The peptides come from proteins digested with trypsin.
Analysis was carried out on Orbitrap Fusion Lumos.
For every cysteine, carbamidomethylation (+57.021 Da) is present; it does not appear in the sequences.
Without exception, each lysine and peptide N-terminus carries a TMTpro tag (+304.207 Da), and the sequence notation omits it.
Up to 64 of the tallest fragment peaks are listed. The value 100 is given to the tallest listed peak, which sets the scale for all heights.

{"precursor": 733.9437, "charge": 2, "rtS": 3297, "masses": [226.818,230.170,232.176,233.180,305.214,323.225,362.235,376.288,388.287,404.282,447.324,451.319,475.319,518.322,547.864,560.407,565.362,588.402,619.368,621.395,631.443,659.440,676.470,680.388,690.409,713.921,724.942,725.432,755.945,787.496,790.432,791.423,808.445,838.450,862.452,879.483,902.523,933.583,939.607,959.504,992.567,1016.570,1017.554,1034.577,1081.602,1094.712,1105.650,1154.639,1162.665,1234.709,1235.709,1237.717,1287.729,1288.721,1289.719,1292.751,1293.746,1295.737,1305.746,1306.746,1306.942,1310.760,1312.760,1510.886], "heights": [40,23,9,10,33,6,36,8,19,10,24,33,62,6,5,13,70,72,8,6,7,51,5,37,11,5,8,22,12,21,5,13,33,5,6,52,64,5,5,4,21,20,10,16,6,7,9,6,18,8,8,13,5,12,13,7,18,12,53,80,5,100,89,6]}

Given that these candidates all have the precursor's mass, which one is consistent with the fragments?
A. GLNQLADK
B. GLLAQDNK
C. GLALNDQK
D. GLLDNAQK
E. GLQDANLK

GLLAQDNK, candidate B.

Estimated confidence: confident, 99%
Ions assigned: 305.214: cleaved tag | 362.235: b1 | 447.324: a2 | 451.319: y1 | 475.319: b2 | 560.407: a3 | 565.362: y2 | 588.402: b3 | 631.443: a4 | 659.440: b4 | 680.388: y3 | 724.942: precursor-H2O++ | 725.432: precursor-NH3++ | 787.496: b5 | 790.432: y4-H2O | 791.423: y4-NH3 | 808.445: y4 | 862.452: y5-NH3 | 879.483: y5 | 902.523: b6 | 992.567: y6 | 1016.570: b7 | 1105.650: y7
Probably co-isolated: VNTAPGDFPGGKK (3+, m/z 734.10): 518.322: b2 | 619.368: b3 | 690.409: b4 | 959.504: b7 | 1094.712: y5 | 1510.886: y9